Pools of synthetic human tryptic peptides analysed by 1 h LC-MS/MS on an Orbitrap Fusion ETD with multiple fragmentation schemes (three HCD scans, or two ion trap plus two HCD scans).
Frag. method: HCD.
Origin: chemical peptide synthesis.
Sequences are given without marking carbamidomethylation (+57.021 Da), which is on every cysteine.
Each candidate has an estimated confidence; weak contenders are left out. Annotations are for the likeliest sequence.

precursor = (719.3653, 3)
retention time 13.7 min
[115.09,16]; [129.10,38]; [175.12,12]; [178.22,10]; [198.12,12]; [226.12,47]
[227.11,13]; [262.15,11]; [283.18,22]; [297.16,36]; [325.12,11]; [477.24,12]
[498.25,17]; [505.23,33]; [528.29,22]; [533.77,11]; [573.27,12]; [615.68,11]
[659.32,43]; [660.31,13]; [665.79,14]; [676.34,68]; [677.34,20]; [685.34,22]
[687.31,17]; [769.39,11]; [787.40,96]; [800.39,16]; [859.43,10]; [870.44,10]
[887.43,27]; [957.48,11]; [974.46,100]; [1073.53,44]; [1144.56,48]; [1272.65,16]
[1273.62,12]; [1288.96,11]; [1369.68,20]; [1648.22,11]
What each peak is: y1 (175.12) | PQ-CO internal (198.12) | PQ internal (226.12) | b2-NH3 (227.11) | y2 (262.15) | PGK internal (283.18) | PQA internal (297.16) | b10-NH3++ (498.25) | b5 (505.23) | b11-NH3++ (533.77) | y5 (573.27) | b7 (659.32) | y13-H2O++ (676.34) | y13++ (685.34) | y6 (687.31) | b8-H2O (769.39) | b8 (787.40) | y7 (800.39) | b18-H2O++ (870.44) | y8 (887.43) | y9 (974.46) | y10 (1073.53) | y11 (1144.56) | y13 (1369.68)
Suggested sequence: SRSSSPGKPQAVSSLNSSHSR
Estimated probability: 0.99
Modified residues: none
Monoisotopic mass: 2155.0730 Da
Precursor error: +0.5 ppm
Explained intensity: 76%
Measured neutral mass: 2155.074 Da
Order not fixed by the main ion series: S1-S5, P6-G7, P9-Q10, S17-H19